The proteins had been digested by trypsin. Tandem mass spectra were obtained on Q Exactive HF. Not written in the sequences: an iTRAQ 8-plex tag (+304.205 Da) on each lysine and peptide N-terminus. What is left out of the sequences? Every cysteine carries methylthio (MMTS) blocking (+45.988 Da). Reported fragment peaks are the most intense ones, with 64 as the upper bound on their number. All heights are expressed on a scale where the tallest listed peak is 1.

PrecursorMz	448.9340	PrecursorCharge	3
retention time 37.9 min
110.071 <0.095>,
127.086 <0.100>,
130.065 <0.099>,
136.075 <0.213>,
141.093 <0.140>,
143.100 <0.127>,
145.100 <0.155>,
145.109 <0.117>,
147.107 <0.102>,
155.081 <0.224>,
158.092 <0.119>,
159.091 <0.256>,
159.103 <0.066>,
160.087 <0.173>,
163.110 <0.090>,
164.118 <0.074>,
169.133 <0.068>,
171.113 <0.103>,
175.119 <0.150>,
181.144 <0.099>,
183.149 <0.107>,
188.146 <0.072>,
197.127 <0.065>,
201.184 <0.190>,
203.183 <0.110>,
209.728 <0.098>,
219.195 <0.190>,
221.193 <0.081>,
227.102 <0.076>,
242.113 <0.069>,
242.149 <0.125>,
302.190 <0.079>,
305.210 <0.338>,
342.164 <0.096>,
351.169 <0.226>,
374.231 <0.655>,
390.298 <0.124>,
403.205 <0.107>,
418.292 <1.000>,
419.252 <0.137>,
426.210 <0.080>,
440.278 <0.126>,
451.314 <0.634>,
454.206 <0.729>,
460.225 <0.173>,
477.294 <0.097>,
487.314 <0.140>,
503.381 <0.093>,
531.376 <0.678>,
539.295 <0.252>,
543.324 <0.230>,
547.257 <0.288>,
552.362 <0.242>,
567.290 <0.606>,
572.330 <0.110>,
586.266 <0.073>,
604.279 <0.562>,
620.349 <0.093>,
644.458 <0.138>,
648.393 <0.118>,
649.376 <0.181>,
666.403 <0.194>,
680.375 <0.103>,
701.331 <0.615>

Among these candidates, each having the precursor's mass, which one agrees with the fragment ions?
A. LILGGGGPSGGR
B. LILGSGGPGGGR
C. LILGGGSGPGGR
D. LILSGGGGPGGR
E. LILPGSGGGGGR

Best fit: E

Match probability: 99%
Peak annotations: 158.09 is y1-17; 175.12 is y1; 242.11 is internal-PGS; 305.21 is intact tag; 342.16 is y9-18(2+); 351.17 is y9(2+); 390.30 is a1; 403.21 is y5; 418.29 is b1; 460.23 is y6; 503.38 is a2; 531.38 is b2; 547.26 is y7; 586.27 is y8-18; 604.28 is y8; 644.46 is b3; 701.33 is y9